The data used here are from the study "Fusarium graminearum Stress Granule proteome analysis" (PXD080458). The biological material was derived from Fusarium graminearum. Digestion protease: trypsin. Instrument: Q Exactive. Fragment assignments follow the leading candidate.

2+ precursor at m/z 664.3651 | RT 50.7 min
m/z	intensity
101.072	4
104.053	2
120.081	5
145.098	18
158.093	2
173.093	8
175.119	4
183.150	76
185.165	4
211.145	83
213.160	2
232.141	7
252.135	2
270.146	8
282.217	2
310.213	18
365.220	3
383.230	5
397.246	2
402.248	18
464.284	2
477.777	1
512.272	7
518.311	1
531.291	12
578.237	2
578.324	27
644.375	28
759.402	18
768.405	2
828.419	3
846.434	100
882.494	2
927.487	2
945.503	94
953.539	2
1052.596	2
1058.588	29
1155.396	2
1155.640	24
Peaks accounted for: 846.434 (y8), 945.503 (y9), 211.145 (PL internal), 183.150 (PL-CO internal), 1058.588 (y10), 644.375 (y6), 578.324 (y11(2+)), 1155.640 (y11), 145.098 (a2), 310.213 (PLV internal), 759.402 (y7), 402.248 (y4), 531.291 (y5), 173.093 (b2), 270.146 (b3), 232.141 (y2), 512.272 (PLVSD internal), 383.230 (b4), 175.119 (y1), 185.165 (LV-CO internal), 828.419 (y8-H2O), 365.220 (b4-H2O), 397.246 (PLVS internal), 927.487 (y9-H2O), 252.135 (b3-H2O), 213.160 (LV internal), 158.093 (y1-NH3), 464.284 (b5-H2O)
Hits: {"TAPLVSDIEGLGR": "almost certain, 99%"}
Mods: none
Molecular formula: C57H98N16O20
Theoretical neutral mass: 1326.7143 Da
Precursor mass error: +1.0 ppm
Protein: Eukaryotic translation initiation factor 3 subunit F (FUG_LOCUS35227, A0A2H3FKM3)
Position in protein: 213-225
Organism: Gibberella zeae
Precursor neutral mass: 1326.716 Da